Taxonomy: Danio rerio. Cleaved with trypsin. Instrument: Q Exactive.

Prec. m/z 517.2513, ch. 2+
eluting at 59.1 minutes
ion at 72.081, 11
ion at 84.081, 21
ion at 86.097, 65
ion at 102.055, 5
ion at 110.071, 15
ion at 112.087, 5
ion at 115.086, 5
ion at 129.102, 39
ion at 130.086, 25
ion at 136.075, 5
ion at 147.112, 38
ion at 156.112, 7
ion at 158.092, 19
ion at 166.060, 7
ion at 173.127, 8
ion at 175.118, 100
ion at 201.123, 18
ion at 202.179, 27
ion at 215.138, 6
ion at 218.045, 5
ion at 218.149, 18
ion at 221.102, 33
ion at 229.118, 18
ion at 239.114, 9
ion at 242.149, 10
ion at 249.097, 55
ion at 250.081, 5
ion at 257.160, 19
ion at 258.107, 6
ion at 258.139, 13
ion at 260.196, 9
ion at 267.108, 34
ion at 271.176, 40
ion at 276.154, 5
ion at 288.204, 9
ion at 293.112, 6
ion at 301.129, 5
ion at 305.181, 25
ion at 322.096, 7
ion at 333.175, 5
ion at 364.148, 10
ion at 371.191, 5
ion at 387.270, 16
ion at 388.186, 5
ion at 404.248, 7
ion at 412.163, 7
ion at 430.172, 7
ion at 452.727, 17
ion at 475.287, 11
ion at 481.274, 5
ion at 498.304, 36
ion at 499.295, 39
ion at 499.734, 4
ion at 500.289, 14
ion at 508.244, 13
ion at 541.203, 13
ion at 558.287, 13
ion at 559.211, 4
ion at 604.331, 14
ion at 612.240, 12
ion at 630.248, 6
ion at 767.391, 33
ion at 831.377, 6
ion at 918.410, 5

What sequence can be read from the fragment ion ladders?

Neutral precursor mass: 1032.488 Da, from m/z 517.2513 at charge 2+.

y-ion ladder, read starting at the C-terminus, from H2O plus a proton (19.018):
y1 147.112: +128.094 = K
y2 218.149: +71.037 = A
y3 305.181: +87.032 = S
y4 404.248: +99.067 = V
y5 475.287: +71.039 = A
y6 604.331: +129.044 = E
y7 767.391: +163.060 = Y
Subtracting the last y ion from MH+: 266.10 = a gap that may be E + H (this step gives no order)

Reading from the N-terminal end, the b series starts at a proton (1.007):
b2 267.108: +266.101 = a gap that may be E + H (this step gives no order)
b3 430.172: +163.064 = Y
b4 559.211: +129.039 = E
b5 630.248: +71.037 = A

The steps fix [266.101 Da]YEAVSAK, where a mass stands for residues that they leave open.

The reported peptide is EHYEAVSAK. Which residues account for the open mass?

The gap of 266.101 is EH, calculated 266.102.
Its calculated mass is 1032.488 Da, and the precursor gives 1032.488.

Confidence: near certain, 99%
Explained peaks: b_2-H2O 249.097 | y_1-H2O 129.102 | y_1 147.112 | b_2 267.108 | y_7 767.391 | y_1-NH3 130.086 | y_3 305.181 | immonium K-NH3 84.081 | y_2-NH3 201.123 | y_2 218.149 | y_8++ 452.727 | immonium H 110.071 | y_6 604.331 | b_4-H2O 541.203 | parent-H2O++ 508.244 | b_5-H2O 612.240 | y_5 475.287 | immonium V 72.081 | int YEA 364.148 | a_2 239.114 | y_4 404.248 | b_3-H2O 412.163 | b_3 430.172 | b_5 630.248 | immonium Y 136.075 | a_1 102.055 | b_4 559.211